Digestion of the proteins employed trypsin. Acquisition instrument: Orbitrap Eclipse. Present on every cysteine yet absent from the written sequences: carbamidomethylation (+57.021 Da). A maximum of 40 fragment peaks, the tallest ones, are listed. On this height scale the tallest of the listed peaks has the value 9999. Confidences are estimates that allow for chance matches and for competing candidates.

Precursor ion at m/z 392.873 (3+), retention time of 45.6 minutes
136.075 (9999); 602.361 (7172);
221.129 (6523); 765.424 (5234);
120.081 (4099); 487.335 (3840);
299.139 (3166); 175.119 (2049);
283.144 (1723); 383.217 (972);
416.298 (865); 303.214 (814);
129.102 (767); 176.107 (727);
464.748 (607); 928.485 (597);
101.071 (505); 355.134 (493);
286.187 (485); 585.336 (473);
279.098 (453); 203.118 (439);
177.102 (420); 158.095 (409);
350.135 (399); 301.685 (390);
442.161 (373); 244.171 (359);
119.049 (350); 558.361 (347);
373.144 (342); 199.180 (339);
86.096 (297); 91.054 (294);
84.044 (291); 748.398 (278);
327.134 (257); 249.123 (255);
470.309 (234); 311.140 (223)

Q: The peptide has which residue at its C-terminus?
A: R, that is, arginine.

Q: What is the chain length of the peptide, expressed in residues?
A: Residue count: 9.

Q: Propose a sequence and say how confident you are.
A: TFYYDALKR
Estimated probability: 99%

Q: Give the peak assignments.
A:
86.096,imm(L/I)
120.081,imm(F)
136.075,imm(Y)
175.119,y1
221.129,a2
244.171,y4²⁺
249.123,b2
279.098,int(YD)
283.144,int(FY-CO)
286.187,y2-NH3
299.139,int(YY-CO)
301.685,y5²⁺
303.214,y2
311.140,int(FY)
327.134,int(YY)
350.135,int(YDA)
383.217,y6²⁺
416.298,y3
442.161,int(YYD)
464.748,y7²⁺
470.309,y4-NH3
487.335,y4
585.336,y5-NH3
602.361,y5
748.398,y6-NH3
765.424,y6
928.485,y7

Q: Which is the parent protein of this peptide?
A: Magnesium-protoporphyrin IX methyltransferase C-terminal domain-containing protein (KIW84_071032, A0A9D4VH96, Pisum sativum), residues 257 to 265 (shared; other genes: 1).

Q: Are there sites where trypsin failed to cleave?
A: The chain stayed uncut after K8, which makes 1.